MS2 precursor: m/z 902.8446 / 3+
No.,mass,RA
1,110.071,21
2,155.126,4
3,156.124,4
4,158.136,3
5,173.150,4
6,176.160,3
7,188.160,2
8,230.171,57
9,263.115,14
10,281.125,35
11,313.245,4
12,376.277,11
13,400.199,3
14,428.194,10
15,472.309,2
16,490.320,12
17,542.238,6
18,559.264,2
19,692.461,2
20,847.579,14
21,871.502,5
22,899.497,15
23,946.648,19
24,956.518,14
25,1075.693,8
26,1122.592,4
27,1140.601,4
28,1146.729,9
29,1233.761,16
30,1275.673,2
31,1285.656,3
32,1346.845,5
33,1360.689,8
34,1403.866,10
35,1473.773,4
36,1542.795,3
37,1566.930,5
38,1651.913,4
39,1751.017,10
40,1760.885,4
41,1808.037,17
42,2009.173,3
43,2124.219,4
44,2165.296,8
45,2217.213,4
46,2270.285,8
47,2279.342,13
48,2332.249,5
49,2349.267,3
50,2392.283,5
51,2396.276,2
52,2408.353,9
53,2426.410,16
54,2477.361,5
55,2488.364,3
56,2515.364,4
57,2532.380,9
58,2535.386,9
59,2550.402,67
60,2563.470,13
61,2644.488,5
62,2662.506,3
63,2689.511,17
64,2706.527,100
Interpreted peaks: y_1+ = 376.277, y_2+ = 490.320, y_3+ = 847.579, y_4+ = 946.648, y_5+ = 1075.693, y_6+ = 1146.729, y_7+ = 1233.761, y_8+ = 1346.845, y_9+ = 1403.866, y_10+ = 1566.930, y_12+ = 1751.017, y_13+ = 1808.037, y_14+ = 2165.296, y_15+ = 2279.342, y_16+ = 2426.410, y_17+ = 2563.470, b_2+ = 281.125, b_3+ = 428.194, b_4+ = 542.238, b_5+ = 899.497, b_6+ = 956.518, b_8+ = 1140.601, b_10+ = 1360.689, b_11+ = 1473.773, b_14+ = 1760.885, b_16+ = 2217.213, y_2-H2O+ = 472.309, b_2-H2O+ = 263.115, b_8-H2O+ = 1122.592, b_9-H2O+ = 1285.656, b_12-H2O+ = 1542.795, a_3+ = 400.199, a_5+ = 871.502, precursor+ = 2706.527, H immonium = 110.071, intact tag = 230.171
Candidate sequences:
1. [+42.0106]-THFNK[+229.1629]GPSYGLSAEVK[+229.1629]NK[+229.1629] [near certain]
Mods: acetylation on the N-terminus, a TMT 6/10/11-plex tag on K5, a TMT 6/10/11-plex tag on K16 and a TMT 6/10/11-plex tag on K18 | Elemental formula: C114[13C]12H199N28[15N]3O34 | Precursor mass error: +0.4 ppm | Share of listed intensity explained: 72% | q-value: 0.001 | Source protein: Calponin-3 (CNN3, Q15417) | Residues: 2-19 | Organism: Homo sapiens

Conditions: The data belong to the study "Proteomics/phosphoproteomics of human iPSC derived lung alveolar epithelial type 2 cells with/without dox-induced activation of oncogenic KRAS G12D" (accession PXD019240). The biological source of the sample is Homo sapiens. Conditions of this sample: strain: iPSC line with NKX2-1 GFP and SFTPC tdTomato reporters; material: iPSC-derived alveolar epithelial type 2 cells; genotype: doxycycline-inducible KRAS G12D in AAVS1; extract: whole proteome; tmt mix: doxycycline vs vehicle. Cleaved with trypsin. The instrument in this experiment was Q Exactive HF-X. Note that fragments of known charge are reported as if singly charged.